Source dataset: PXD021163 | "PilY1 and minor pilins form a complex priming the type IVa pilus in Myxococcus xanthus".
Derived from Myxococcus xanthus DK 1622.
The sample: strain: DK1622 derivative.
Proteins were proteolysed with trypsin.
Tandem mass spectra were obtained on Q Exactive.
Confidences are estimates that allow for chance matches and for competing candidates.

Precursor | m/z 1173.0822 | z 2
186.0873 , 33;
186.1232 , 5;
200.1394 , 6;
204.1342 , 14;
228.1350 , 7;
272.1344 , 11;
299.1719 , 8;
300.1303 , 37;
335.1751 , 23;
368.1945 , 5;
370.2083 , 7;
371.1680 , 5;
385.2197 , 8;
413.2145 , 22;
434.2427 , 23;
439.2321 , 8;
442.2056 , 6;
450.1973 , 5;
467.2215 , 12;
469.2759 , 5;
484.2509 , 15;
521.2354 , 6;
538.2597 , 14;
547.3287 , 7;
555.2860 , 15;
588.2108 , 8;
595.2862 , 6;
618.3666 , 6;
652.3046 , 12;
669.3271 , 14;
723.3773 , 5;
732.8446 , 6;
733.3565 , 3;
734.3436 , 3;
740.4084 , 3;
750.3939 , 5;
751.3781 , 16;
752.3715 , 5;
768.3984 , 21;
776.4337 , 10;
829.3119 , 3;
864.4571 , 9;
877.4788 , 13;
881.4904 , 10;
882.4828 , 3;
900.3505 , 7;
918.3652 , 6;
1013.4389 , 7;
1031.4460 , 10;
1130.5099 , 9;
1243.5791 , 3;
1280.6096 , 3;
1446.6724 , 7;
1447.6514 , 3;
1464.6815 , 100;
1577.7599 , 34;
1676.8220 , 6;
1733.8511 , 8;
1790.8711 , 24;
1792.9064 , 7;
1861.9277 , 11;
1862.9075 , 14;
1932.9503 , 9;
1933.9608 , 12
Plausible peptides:
1) NANIAAGGVLPSC(cam)QDTGTAIVMGK	secure
Monoisotopic mass: 2344.1515 Da | Mass error: -0.7 ppm | Intensity explained: 83% | Backbone bonds with an ion: 17 of 23 | Taxon: Myxococcus xanthus | Neutral mass: 2344.150 Da
Ion assignments: 204.1342 [y(2)], 335.1751 [y(3)], 434.2427 [y(4)], 547.3287 [y(5)], 618.3666 [y(6)], 776.4337 [y(8)], 877.4788 [y(9)], 1280.6096 [y(12)], 1464.6815 [y(14)], 732.8446 [y(14)++], 1577.7599 [y(15)], 1676.8220 [y(16)], 1733.8511 [y(17)], 1790.8711 [y(18)], 1861.9277 [y(19)], 1932.9503 [y(20)], 186.0873 [b(2)], 300.1303 [b(3)], 413.2145 [b(4)], 484.2509 [b(5)], 555.2860 [b(6)], 669.3271 [b(8)], 768.3984 [b(9)], 881.4904 [b(10)], 186.1232 [y(2)-H2O], 1446.6724 [y(14)-H2O], 1447.6514 [y(14)-NH3], 467.2215 [b(5)-NH3], 538.2597 [b(6)-NH3], 595.2862 [b(7)-NH3], 652.3046 [b(8)-NH3], 750.3939 [b(9)-H2O], 751.3781 [b(9)-NH3], 864.4571 [b(10)-NH3], 272.1344 [a(3)], 385.2197 [a(4)], 740.4084 [a(9)], 200.1394 [internal NI-CO], 228.1350 [internal NI], 299.1719 [internal ANI], 370.2083 [internal ANIA], 588.2108 [internal PSC(cam)QD], 1933.9608 [y(20) M+1]